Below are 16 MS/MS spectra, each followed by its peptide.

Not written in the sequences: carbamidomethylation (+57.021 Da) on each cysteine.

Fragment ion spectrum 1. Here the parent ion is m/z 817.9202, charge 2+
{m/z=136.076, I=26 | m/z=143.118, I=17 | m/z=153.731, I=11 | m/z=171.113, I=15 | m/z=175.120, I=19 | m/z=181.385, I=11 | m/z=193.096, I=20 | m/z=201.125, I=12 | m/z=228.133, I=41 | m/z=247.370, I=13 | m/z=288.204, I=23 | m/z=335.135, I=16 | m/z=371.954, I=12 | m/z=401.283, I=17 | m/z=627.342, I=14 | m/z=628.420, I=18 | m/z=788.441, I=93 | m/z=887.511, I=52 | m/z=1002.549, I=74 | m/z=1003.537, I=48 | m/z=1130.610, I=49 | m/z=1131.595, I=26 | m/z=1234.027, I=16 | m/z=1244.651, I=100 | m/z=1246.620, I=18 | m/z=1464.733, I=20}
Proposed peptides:
#1 GIGYNQDVCNLILR, 99%
Formula: C70H115N21O22S | Calculated monoisotopic mass: 1633.8246 Da | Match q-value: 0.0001 | Organism: Trichoplusia ni | Precursor neutral mass: 1633.826 Da
Ion assignments:
imm. Y 136.076
a2 143.118
b2 171.113
y1 175.120
b3 228.133
y2 288.204
int GYN 335.135
y3 401.283
y5 628.420
y6 788.441
y7 887.511
y8 1002.549
y9 1130.610
y10 1244.651
y12 1464.733

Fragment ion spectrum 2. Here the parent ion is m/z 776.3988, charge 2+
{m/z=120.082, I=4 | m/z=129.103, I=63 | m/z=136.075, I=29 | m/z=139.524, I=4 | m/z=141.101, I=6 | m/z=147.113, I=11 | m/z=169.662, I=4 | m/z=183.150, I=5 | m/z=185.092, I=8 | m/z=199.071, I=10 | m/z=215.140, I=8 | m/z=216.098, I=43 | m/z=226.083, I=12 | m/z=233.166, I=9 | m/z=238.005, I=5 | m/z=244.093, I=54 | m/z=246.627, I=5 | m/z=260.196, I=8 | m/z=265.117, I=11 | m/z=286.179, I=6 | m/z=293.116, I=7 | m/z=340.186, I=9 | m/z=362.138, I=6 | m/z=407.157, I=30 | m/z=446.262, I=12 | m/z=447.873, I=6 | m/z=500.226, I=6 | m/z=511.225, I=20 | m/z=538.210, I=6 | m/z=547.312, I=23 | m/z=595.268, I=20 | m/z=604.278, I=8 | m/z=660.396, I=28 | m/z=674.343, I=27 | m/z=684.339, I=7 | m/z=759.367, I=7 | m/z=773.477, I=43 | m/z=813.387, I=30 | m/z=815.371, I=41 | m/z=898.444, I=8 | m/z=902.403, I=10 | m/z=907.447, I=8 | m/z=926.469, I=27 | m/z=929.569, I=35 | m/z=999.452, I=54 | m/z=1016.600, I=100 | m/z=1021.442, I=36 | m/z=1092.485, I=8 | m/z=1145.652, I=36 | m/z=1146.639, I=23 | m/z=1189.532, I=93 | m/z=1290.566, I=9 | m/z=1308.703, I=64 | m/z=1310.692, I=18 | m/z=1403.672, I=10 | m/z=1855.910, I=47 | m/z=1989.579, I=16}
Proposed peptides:
#1 NEYESGVLLTGELK, 99%
Formula: C68H110N16O25 | Calculated monoisotopic mass: 1550.7828 Da | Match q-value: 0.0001 | Organism: Trichoplusia ni | Precursor neutral mass: 1550.783 Da
Ion assignments:
y1-H2O 129.103
imm. Y 136.075
y1 147.113
int LT 215.140
a2 216.098
b2-H2O 226.083
b2 244.093
y2 260.196
int EY-CO 265.117
int EY 293.116
b3 407.157
y4 446.262
y5 547.312
y6 660.396
y7 773.477
y9 929.569
y10 1016.600
y11 1145.652
y12 1308.703

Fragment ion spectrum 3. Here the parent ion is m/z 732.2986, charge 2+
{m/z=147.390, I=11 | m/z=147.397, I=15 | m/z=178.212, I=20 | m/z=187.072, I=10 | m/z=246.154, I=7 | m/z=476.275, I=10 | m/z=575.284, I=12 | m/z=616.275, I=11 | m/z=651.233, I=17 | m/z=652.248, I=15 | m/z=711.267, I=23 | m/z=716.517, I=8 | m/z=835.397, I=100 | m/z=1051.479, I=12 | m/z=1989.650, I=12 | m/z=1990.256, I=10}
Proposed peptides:
#1 (-17.03)-QDGESEPYAEEAR, 90%
Formula: C60H86N16O27 | Calculated monoisotopic mass: 1462.5848 Da | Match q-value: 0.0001 | Precursor neutral mass: 1462.583 Da
Ion assignments:
int GE 187.072
y2 246.154
y5 575.284
y7 835.397
y9 1051.479

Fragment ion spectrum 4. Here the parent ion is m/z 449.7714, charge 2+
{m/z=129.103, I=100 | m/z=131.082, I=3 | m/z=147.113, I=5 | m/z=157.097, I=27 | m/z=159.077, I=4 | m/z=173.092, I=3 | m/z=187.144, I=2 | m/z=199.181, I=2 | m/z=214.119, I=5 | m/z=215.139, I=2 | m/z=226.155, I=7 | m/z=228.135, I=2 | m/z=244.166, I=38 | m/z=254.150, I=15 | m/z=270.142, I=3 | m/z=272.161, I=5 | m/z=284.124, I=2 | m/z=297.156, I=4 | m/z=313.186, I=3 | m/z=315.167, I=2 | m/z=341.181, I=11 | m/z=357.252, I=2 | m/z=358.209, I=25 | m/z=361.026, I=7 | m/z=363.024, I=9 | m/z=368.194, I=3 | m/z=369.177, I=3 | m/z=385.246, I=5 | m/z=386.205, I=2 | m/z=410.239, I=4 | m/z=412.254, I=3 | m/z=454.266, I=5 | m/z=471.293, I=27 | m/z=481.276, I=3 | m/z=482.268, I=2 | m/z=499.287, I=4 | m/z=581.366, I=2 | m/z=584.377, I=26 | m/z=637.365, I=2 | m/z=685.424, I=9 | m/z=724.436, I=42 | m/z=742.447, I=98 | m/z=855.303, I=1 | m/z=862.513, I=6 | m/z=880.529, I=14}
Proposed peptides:
#1 GVGTIINPK, 99%
Formula: C40H71N11O12 | Calculated monoisotopic mass: 897.5284 Da | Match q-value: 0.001 | Precursor neutral mass: 897.528 Da
Ion assignments:
a2 129.103
int GT-CO 131.082
y1 147.113
b2 157.097
int GT 159.077
int TI-CO 187.144
b3 214.119
int TI 215.139
y2-H2O 226.155
int IN 228.135
y2 244.166
int GTI-H2O 254.150
int GTI 272.161
b4-H2O 297.156
b4 315.167
y3-NH3 341.181
y3 358.209
int GTII 385.246
b5-H2O 410.239
y8-H2O++ 412.254
y4-NH3 454.266
y4 471.293
y5 584.377
b7-H2O 637.365
y6 685.424
y7-H2O 724.436
y7 742.447

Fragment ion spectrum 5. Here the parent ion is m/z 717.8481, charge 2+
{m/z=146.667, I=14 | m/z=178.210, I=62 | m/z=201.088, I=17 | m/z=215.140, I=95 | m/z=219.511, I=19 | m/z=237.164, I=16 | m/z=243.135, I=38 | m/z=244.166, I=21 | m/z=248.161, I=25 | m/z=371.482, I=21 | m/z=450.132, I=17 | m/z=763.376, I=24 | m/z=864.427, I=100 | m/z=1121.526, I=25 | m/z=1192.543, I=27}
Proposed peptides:
#1 ELAEQTCNQITK, 90%
Formula: C58H99N17O23S | Calculated monoisotopic mass: 1433.6820 Da | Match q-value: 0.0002 | Organism: Trichoplusia ni | Precursor neutral mass: 1433.682 Da
Ion assignments:
int AE 201.088
a2 215.140
b2 243.135
y2 248.161
y6 763.376
y7 864.427
y9 1121.526

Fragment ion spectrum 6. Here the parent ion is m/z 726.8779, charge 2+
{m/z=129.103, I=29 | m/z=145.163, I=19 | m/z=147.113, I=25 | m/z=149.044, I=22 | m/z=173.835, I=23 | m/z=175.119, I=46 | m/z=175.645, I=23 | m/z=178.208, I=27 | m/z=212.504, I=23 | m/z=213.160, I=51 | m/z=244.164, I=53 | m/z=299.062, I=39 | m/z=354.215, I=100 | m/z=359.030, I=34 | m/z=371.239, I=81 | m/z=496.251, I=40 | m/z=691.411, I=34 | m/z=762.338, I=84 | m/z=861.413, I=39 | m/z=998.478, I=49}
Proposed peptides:
#1 VLLEHVHEGYEK, 90%
Formula: C66H101N17O20 | Calculated monoisotopic mass: 1451.7409 Da | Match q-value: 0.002 | Precursor neutral mass: 1451.741 Da
Ion assignments:
y1-H2O 129.103
y1 147.113
b2 213.160
b6 691.411
y6 762.338
y7 861.413
y8 998.478

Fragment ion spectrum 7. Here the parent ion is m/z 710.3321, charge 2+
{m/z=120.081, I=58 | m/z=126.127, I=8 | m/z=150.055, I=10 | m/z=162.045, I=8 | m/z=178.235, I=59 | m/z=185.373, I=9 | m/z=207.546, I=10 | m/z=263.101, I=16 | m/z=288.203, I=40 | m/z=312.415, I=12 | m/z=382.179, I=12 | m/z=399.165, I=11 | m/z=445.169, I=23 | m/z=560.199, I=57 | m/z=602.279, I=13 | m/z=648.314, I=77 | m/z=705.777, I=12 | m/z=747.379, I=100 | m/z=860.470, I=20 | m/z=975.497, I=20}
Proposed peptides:
#1 (-17.03)-QDAFDIVMNDIR, 90%
Formula: C61H94N16O21S | Calculated monoisotopic mass: 1418.6500 Da | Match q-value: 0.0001 | Organism: Trichoplusia ni | Precursor neutral mass: 1418.650 Da
Ion assignments:
imm. F 120.081
int FD 263.101
y2 288.203
b4 445.169
b5 560.199
y5 648.314
y6 747.379
y7 860.470
y8 975.497

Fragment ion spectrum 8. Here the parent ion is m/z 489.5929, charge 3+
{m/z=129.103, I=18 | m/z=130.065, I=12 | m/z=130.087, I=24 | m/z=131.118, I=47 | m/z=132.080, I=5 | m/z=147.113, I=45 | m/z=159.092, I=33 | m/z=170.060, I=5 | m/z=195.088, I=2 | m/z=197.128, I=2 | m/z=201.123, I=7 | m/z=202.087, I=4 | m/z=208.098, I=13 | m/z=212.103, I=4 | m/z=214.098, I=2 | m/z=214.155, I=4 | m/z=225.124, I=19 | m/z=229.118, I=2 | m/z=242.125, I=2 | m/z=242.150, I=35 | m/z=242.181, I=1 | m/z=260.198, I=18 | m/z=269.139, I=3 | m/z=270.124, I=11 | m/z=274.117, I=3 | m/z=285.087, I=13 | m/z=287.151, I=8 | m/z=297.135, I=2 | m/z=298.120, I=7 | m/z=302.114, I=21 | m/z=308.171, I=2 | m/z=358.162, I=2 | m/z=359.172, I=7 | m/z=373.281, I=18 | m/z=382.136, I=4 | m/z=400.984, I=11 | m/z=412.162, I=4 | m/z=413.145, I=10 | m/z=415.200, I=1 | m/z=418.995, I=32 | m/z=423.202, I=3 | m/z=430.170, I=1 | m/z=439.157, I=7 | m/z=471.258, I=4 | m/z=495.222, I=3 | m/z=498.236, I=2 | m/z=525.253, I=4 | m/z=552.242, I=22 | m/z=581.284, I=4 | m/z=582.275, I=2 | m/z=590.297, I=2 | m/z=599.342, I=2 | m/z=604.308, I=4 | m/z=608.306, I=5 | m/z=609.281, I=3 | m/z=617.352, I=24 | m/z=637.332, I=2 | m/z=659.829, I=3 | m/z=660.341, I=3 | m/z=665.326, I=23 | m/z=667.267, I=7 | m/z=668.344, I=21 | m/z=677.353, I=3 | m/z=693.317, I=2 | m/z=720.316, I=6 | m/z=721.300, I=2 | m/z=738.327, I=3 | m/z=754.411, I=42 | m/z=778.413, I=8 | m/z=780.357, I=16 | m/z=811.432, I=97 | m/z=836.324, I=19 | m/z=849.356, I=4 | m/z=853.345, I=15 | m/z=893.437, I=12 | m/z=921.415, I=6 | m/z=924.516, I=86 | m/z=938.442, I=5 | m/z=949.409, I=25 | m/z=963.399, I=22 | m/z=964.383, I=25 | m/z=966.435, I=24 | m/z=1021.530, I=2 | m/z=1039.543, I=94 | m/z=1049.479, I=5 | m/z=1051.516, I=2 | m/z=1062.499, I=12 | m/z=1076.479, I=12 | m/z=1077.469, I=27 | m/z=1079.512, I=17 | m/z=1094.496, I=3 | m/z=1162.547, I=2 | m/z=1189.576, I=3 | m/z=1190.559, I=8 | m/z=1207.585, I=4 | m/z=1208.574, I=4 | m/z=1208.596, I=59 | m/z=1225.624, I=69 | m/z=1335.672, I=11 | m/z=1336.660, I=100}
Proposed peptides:
#1 LQWDLGHEDLLK, 99%
Formula: C67H103N17O20 | Calculated monoisotopic mass: 1465.7565 Da | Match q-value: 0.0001 | Organism: Trichoplusia ni | Precursor neutral mass: 1465.757 Da
Ion assignments:
y1-H2O 129.103
y1-NH3 130.087
y1 147.113
imm. W 159.092
int GH 195.088
int DL-CO 201.123
a2 214.155
b2-NH3 225.124
int DL 229.118
b2 242.150
y2 260.198
int WD-CO 274.117
int WD 302.114
int LGH 308.171
int EDL 358.162
y3 373.281
int HED 382.136
int WDL 415.200
int DLGH 423.202
int QWD 430.170
int GHED 439.157
int HEDL 495.222
y5-H2O 599.342
y10-H2O++ 604.308
y5 617.352
y11-H2O++ 668.344
y6 754.411
y7 811.432
y8 924.516
y9-H2O 1021.530
y9 1039.543
b9-H2O 1076.479
b9-NH3 1077.469
b9 1094.496
b10-H2O 1189.576
b10-NH3 1190.559
b10 1207.585
y10-NH3 1208.596
y10 1225.624
y11-H2O 1335.672
y11-NH3 1336.660

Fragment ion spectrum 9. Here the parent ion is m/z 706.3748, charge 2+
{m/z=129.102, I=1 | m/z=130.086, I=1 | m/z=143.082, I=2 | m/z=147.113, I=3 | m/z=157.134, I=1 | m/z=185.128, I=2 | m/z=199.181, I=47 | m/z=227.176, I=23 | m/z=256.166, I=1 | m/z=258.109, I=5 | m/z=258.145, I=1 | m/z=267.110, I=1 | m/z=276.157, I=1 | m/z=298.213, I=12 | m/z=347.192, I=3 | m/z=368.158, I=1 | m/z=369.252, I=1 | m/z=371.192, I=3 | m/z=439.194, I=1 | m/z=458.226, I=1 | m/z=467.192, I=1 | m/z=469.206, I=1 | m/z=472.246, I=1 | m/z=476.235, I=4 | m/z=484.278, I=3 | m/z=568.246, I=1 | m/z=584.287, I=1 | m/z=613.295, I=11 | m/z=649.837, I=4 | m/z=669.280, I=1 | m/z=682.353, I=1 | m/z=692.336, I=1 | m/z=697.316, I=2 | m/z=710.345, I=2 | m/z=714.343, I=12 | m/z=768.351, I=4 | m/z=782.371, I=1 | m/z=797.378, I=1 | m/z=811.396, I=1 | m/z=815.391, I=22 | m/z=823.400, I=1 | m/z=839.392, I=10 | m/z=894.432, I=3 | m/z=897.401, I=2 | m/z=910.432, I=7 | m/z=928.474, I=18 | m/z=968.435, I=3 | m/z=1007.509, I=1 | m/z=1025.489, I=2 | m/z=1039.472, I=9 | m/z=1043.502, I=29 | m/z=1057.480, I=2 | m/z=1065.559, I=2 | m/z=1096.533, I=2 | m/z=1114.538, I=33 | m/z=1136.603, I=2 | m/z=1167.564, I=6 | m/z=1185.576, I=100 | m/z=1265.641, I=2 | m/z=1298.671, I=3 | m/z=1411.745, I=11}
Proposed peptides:
#1 LIAADLTTHEAEK, 99%
Formula: C61H102N16O22 | Calculated monoisotopic mass: 1410.7355 Da | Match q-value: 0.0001 | Organism: Trichoplusia ni | Precursor neutral mass: 1410.735 Da
Ion assignments:
y1-H2O 129.102
y1-NH3 130.086
int AA 143.082
y1 147.113
int IA-CO 157.134
int IA 185.128
a2 199.181
b2 227.176
int IAA 256.166
int AAD 258.109
y2-H2O 258.145
int HE 267.110
y2 276.157
b3 298.213
y3 347.192
int THE 368.158
b4 369.252
int IAAD 371.192
int THEA 439.194
y4-H2O 458.226
int HEAE 467.192
int TTHE 469.206
y4 476.235
b5 484.278
y11-H2O++ 584.287
y5 613.295
y12++ 649.837
y6-NH3 697.316
y6 714.343
y7-H2O 797.378
y7 815.391
y8 928.474
y9-H2O 1025.489
y9 1043.502
b10 1065.559
y10-H2O 1096.533
y10 1114.538
b11 1136.603
y11-H2O 1167.564
y11 1185.576
b12 1265.641
y12 1298.671
precursor 1411.745

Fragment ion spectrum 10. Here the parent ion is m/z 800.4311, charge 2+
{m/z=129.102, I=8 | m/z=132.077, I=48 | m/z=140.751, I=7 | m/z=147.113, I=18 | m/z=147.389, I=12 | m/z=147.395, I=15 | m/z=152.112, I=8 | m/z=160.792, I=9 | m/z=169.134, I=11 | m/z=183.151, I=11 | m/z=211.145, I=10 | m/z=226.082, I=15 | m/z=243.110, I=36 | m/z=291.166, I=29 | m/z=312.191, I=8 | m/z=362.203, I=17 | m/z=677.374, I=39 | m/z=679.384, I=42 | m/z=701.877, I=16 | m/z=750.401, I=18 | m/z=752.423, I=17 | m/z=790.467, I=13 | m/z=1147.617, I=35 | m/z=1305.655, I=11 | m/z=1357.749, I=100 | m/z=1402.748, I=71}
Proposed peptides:
#1 NQPLTQQIALMASGK, 90%
Formula: C68H118N20O22S | Calculated monoisotopic mass: 1598.8450 Da | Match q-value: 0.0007 | Organism: Trichoplusia ni | Precursor neutral mass: 1598.848 Da
Ion assignments:
y1-H2O 129.102
y1 147.113
int PL-CO 183.151
int PL 211.145
b2-NH3 226.082
b2 243.110
y3 291.166
int PLT 312.191
y4 362.203
y7 677.374
y13++ 679.384
y11 1147.617
y13 1357.749

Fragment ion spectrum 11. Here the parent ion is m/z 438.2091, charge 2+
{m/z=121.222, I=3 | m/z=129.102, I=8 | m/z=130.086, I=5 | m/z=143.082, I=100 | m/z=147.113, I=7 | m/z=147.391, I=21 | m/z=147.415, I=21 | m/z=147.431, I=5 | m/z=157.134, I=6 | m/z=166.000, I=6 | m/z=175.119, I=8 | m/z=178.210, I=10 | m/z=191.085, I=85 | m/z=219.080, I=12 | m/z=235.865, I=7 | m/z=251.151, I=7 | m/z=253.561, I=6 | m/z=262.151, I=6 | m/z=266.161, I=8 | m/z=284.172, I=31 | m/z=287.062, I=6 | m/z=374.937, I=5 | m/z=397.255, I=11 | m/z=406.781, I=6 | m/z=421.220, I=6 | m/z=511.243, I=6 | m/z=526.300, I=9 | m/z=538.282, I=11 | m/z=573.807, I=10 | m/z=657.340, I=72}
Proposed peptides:
#1 SMMELHK, 98%
Formula: C36H62N10O11S2 | Calculated monoisotopic mass: 874.4041 Da | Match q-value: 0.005 | Precursor neutral mass: 874.404 Da
Ion assignments:
y1-H2O 129.102
y1-NH3 130.086
y1 147.113
a2 191.085
b2 219.080
int LH 251.151
y2-H2O 266.161
y2 284.172
y3 397.255
y4 526.300
y5 657.340

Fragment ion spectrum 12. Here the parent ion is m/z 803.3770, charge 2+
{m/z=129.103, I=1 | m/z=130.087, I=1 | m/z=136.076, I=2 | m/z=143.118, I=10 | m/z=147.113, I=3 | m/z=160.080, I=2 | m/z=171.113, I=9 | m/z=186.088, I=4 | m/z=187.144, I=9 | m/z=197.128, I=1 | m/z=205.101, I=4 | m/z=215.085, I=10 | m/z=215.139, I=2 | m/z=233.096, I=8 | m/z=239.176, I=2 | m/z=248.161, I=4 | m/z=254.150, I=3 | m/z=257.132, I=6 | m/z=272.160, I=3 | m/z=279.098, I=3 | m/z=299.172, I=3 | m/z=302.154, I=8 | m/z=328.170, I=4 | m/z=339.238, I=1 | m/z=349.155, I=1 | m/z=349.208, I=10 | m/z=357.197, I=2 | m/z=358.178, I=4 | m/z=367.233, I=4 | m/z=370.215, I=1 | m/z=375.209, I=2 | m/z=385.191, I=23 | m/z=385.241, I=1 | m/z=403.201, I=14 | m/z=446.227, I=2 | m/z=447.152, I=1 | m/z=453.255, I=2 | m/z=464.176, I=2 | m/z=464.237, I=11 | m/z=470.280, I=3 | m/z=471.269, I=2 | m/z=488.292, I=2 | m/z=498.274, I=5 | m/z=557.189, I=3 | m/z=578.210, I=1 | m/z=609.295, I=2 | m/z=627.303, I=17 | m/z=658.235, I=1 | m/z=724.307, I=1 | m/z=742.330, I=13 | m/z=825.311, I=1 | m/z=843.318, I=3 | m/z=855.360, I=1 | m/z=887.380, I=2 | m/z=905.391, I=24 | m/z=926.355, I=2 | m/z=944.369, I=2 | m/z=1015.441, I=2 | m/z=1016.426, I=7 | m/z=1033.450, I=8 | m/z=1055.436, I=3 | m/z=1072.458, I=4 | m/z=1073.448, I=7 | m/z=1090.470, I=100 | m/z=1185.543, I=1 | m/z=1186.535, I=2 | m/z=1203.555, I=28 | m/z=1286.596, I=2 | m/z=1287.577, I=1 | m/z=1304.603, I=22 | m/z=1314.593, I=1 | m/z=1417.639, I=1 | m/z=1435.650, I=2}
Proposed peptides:
#1 GLMTIGQYDYDTTK, 99%
Formula: C70H108N16O25S | Calculated monoisotopic mass: 1604.7392 Da | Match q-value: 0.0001 | Organism: Trichoplusia ni | Precursor neutral mass: 1604.739 Da
Ion assignments:
y1-H2O 129.103
y1-NH3 130.087
imm. Y 136.076
a2 143.118
y1 147.113
b2 171.113
int GQ 186.088
int TI-CO 187.144
int TI-H2O 197.128
int MT-CO 205.101
int MT-H2O 215.085
int TI 215.139
int MT 233.096
y2 248.161
int TIG-H2O 254.150
int TIG 272.160
int YD 279.098
int IGQ 299.172
b3 302.154
y3 349.208
a4 375.209
b4-H2O 385.191
b4 403.201
y4-H2O 446.227
int GQYD 464.176
y4 464.237
b5-H2O 498.274
int YDYD 557.189
y5-H2O 609.295
y5 627.303
y6 742.330
y7-H2O 887.380
y7 905.391
y8-H2O 1015.441
y8-NH3 1016.426
y8 1033.450
y9-H2O 1072.458
y9-NH3 1073.448
y9 1090.470
y10-H2O 1185.543
y10-NH3 1186.535
y10 1203.555
y11-H2O 1286.596
y11-NH3 1287.577
y11 1304.603
y12-H2O 1417.639
y12 1435.650

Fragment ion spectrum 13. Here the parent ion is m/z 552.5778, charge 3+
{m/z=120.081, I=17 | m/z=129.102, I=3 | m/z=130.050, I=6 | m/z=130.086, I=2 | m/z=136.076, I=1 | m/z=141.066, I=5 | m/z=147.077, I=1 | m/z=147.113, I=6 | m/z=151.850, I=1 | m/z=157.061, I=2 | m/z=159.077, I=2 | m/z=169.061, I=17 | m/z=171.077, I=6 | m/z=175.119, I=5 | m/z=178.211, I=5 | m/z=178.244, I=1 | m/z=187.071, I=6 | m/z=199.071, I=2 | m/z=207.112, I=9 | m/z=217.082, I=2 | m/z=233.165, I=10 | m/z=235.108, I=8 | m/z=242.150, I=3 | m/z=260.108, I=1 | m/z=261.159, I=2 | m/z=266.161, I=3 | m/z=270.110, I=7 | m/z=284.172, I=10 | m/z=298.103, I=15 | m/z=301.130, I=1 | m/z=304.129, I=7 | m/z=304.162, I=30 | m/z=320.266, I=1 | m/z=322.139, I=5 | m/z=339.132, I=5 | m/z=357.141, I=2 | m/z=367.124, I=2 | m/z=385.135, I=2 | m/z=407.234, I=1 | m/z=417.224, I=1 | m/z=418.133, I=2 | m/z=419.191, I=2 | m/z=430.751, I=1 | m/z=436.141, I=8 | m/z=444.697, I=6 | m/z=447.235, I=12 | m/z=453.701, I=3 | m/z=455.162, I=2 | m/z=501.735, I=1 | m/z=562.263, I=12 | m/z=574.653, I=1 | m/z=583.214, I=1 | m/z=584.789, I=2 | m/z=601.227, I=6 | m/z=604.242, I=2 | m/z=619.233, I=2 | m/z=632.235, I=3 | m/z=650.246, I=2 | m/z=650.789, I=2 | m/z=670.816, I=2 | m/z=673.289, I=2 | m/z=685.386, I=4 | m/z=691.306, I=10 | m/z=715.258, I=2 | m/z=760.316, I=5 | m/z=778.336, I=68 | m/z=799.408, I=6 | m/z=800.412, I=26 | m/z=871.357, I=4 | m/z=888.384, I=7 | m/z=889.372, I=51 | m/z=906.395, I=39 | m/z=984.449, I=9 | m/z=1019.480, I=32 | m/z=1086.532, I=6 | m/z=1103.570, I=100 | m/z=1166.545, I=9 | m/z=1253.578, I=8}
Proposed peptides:
#1 EGESSFLQSEDYHK, 99%
Formula: C71H102N18O28 | Calculated monoisotopic mass: 1654.7111 Da | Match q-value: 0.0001 | Organism: Trichoplusia ni | Precursor neutral mass: 1654.712 Da
Ion assignments:
imm. F 120.081
y1-H2O 129.102
y1-NH3 130.086
imm. Y 136.076
y1 147.113
a2 159.077
b2-H2O 169.061
b2 187.071
int ES-H2O 199.071
int SF-CO 207.112
int ES 217.082
int FL-CO 233.165
int SF 235.108
int LQ 242.150
int FL 261.159
y2-H2O 266.161
y2 284.172
b3-H2O 298.103
int YH 301.130
int SSF-H2O 304.129
int SSF 322.139
b4-H2O 385.135
y7-H2O++ 444.697
y3 447.235
y7++ 453.701
y8-NH3++ 501.735
y4 562.263
b6-H2O 619.233
y11++ 670.816
y5-H2O 673.289
y5 691.306
y6 778.336
y7-H2O 888.384
y7-NH3 889.372
y7 906.395
y8 1019.480
y9 1166.545
y10 1253.578

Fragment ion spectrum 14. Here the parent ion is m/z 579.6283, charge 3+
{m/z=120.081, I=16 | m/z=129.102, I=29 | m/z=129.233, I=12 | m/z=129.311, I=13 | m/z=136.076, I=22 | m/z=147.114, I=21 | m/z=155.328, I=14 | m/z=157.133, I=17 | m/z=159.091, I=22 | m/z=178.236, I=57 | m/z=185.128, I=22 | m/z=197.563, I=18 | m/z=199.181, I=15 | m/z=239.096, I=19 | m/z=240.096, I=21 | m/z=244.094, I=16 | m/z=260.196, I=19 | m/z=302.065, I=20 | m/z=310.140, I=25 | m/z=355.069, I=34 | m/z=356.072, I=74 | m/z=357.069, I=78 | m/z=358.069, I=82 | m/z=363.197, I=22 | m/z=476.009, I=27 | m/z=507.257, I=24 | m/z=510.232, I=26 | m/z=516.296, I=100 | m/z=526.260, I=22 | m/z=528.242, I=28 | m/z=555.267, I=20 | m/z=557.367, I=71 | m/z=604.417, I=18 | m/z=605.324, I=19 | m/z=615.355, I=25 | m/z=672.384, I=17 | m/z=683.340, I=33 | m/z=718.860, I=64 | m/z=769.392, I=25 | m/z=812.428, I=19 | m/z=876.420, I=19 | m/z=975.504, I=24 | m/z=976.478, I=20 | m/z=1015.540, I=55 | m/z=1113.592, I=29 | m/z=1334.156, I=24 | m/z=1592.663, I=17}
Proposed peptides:
#1 QLGDNPPDLDDPTVLK, 90%
Formula: C75H121N19O28 | Calculated monoisotopic mass: 1735.8628 Da | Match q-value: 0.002 | Precursor neutral mass: 1735.863 Da
Ion assignments:
y1-H2O 129.102
y1 147.114
y2 260.196
b5-H2O 510.232
b5 528.242
y5 557.367
y11++ 605.324
y6 672.384
y9 1015.540

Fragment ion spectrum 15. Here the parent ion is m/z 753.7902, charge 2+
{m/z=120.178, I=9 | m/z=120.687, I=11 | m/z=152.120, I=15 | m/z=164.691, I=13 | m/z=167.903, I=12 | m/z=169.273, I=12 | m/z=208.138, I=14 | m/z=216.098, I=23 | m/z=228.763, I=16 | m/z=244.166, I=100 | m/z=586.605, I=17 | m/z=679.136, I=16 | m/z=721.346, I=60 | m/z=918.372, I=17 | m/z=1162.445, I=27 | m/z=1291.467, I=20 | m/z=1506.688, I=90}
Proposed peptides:
#1 TNEDEDDEEGEPK, 90%
Formula: C58H87N15O32 | Calculated monoisotopic mass: 1505.5642 Da | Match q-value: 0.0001 | Precursor neutral mass: 1505.566 Da
Ion assignments:
b2 216.098
y2 244.166
y8 918.372
y10 1162.445
y11 1291.467

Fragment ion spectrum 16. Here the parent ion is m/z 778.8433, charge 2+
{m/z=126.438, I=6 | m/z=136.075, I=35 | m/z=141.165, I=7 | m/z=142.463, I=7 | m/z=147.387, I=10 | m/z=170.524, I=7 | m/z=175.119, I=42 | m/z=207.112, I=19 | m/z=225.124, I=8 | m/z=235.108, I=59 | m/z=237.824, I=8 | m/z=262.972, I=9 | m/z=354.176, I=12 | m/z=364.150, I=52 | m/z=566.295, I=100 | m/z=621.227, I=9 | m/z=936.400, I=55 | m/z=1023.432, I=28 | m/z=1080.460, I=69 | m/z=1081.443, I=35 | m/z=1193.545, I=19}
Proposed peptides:
#1 YAEIGSPDSTEEMK, 90%
Formula: C65H101N15O27S | Calculated monoisotopic mass: 1555.6712 Da | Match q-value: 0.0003 | Precursor neutral mass: 1555.672 Da
Ion assignments:
imm. Y 136.075
a2 207.112
b2 235.108
b3 364.150
y8 936.400
y9 1023.432
y10 1080.460
y11 1193.545

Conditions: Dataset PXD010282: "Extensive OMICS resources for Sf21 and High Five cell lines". The study covers Spodoptera frugiperda and Trichoplusia ni. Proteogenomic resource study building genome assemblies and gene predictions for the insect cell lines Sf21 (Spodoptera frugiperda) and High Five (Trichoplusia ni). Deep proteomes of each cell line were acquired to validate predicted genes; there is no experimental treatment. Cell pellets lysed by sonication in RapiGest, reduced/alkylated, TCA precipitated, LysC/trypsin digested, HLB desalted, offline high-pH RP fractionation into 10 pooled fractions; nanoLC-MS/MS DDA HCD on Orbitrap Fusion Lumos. Enzyme used for proteolysis: trypsin. Charge deconvolution was applied to those fragments whose charge was readable.